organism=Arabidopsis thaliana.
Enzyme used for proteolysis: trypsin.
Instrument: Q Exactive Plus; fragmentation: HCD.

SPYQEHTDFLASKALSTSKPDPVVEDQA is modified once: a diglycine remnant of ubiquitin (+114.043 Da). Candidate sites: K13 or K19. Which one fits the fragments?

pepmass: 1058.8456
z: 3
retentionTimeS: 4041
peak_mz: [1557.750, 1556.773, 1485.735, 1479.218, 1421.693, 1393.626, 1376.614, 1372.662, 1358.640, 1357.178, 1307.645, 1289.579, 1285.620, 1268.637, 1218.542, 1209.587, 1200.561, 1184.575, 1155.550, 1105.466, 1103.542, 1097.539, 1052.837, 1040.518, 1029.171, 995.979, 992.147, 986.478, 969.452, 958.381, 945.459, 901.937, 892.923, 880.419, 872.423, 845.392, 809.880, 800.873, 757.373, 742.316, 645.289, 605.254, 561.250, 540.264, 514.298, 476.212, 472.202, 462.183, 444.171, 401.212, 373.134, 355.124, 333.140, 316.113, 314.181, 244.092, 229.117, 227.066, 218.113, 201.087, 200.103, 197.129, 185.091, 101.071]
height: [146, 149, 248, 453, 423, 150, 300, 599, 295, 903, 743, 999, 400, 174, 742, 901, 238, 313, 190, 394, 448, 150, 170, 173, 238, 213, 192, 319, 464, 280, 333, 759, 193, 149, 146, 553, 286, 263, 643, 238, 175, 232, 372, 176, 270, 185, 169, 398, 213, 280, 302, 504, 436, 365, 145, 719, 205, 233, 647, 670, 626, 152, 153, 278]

Judged by b14²⁺ at 845.392, b15²⁺ at 901.937 and y13 at 1372.662, the fit is to K13 and not to K19. It sits on K13: SPYQEHTDFLASK(gg)ALSTSKPDPVVEDQA.

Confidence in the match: 99%
Peak identities: {"101.07": "immonium Q", "185.09": "b2", "197.13": "int(PV)", "200.10": "y2-H2O", "201.09": "y2-NH3", "218.11": "y2", "229.12": "int(VE)", "244.09": "int(DQ)", "314.18": "int(K(gg)A)", "316.11": "y3-NH3", "333.14": "y3", "355.12": "int(EDQ-H2O)", "373.13": "int(EDQ)", "401.21": "int(ASK(gg))", "444.17": "y4-H2O", "462.18": "y4", "472.20": "int(VEDQ)", "476.21": "b4", "514.30": "int(LASK(gg))", "540.26": "y10-H2O²⁺", "561.25": "y5", "605.25": "b5", "645.29": "b11²⁺", "742.32": "b6", "757.37": "y7", "800.87": "b13-H2O²⁺", "809.88": "b13²⁺", "845.39": "b14²⁺", "892.92": "b15-H2O²⁺", "901.94": "b15²⁺", "945.46": "b16²⁺", "958.38": "b8", "969.45": "y9", "995.98": "b17²⁺", "1052.84": "precursor-H2O³⁺", "1097.54": "y10", "1103.54": "b19²⁺", "1105.47": "b9", "1184.58": "y11", "1200.56": "b21-H2O²⁺", "1209.59": "b21²⁺", "1218.54": "b10", "1285.62": "y12", "1289.58": "b11", "1307.65": "b23²⁺", "1357.18": "b24²⁺", "1372.66": "y13", "1376.61": "b12", "1421.69": "b25²⁺", "1479.22": "b26²⁺", "1485.74": "y14", "1556.77": "y15"}